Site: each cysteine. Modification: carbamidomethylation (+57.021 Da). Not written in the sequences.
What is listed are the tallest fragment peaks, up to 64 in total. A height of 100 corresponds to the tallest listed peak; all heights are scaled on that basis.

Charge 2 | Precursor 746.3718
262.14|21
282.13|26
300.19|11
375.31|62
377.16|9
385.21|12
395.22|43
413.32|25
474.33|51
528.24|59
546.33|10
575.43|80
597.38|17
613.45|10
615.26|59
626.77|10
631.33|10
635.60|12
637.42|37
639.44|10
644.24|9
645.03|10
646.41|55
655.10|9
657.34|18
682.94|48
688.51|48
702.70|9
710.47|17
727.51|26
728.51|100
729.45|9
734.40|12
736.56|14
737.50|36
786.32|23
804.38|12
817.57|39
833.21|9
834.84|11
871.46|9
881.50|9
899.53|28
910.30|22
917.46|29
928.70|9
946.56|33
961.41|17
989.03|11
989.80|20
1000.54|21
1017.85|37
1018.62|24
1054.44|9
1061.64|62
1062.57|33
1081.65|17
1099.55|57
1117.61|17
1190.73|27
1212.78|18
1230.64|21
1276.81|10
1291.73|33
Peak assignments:
575.43  y5+
1061.64  y9+
375.31  y3+
528.24  b5-H2O+
1099.55  b10-H2O+
646.41  y11++
474.33  y4+
688.51  y6+
817.57  y7+
737.50  precursor-H2O++
1062.57  y9+ iso1
946.56  y8+
1291.73  y11+
917.46  b8+
899.53  b8-H2O+
1190.73  y10+
413.32  b4-H2O+
786.32  b7-H2O+
262.14  y2+
1230.64  b11+
1000.54  b9-H2O+
657.34  b6-H2O+
1117.61  b10+
804.38  b7+
546.33  b5+
Proposed sequence: SLTEDEELTVLSR - 90%
Mods: none
Formula: C62H106N16O26
Intensity explained: 54%
Measured neutral mass: 1490.729 Da
Cleavage: one end was not made by the enzyme
Order not fixed by the main ion series: S1-L2, S12-R13

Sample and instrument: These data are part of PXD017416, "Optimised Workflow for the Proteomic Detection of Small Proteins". Source species: Bacillus subtilis subsp. subtilis str. 168. Protease used: trypsin. Fragmentation type: CID. Fragments were measured at unit resolution, so match them within 0.5 m/z.